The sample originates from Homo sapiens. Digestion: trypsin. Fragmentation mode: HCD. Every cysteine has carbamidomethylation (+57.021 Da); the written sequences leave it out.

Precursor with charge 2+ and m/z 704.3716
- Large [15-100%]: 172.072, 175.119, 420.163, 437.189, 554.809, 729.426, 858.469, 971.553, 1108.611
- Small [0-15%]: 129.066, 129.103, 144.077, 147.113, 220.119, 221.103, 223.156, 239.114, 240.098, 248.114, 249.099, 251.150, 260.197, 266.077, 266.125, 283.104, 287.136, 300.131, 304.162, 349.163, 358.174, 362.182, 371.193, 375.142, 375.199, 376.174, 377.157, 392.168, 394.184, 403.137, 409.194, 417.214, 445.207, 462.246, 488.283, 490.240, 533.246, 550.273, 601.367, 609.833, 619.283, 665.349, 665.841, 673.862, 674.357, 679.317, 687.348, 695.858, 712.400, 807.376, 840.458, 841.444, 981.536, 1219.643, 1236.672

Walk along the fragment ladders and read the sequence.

The precursor has m/z 704.3716 and charge 2+, which gives a neutral mass of 1406.729 Da.

For the y series, read from the C-terminus and start from water plus a proton (19.018):
y1 175.119: +156.101 = R
y2 304.162: +129.043 = E
y3 375.199: +71.037 = A
y4 488.283: +113.084 = L/I
y5 601.367: +113.084 = L/I
y6 729.426: +128.059 = Q
y7 858.469: +129.043 = E
y8 971.553: +113.084 = L/I
y9 1108.611: +137.058 = H
y10 1236.672: +128.061 = Q
What remains between the final y ion and the whole peptide (MH+)? 171.06 = a gap, perhaps G + N

Stepping through the b ions from the N-terminus, beginning from a proton (1.007):
b ion 172.072: +171.065 = a gap, perhaps G + N
b ion 300.131: +128.059 = Q
b ion 437.189: +137.058 = H
b ion 550.273: +113.084 = L/I
b ion 679.317: +129.044 = E
b ion 807.376: +128.059 = Q

From these steps alone: [gap 171.065]QHLEQLLAER. L stands for leucine or isoleucine, which have the same mass.

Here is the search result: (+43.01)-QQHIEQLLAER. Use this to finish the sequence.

Gap 171.065 -> (+43.01)-Q (171.064)
Calculated mass 1406.727 Da; observed 1406.729 Da.

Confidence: very strong
Peak labels: a1 144.077 | b1 172.072 | y1 175.119 | int(HI-CO) 223.156 | int(HI) 251.150 | int(QH) 266.125 | b2-NH3 283.104 | y2-NH3 287.136 | b2 300.131 | y2 304.162 | y3-NH3 358.174 | int(IEQ) 371.193 | y3 375.199 | a3 409.194 | b3-NH3 420.163 | b3 437.189 | y4 488.283 | b4-NH3 533.246 | b4 550.273 | y9++ 554.809 | y5 601.367 | y10-H2O++ 609.833 | b5 679.317 | parent-NH3++ 695.858 | y6-NH3 712.400 | y6 729.426 | b6 807.376 | y7-H2O 840.458 | y7-NH3 841.444 | y7 858.469 | y8 971.553 | y9 1108.611 | y10-NH3 1219.643 | y10 1236.672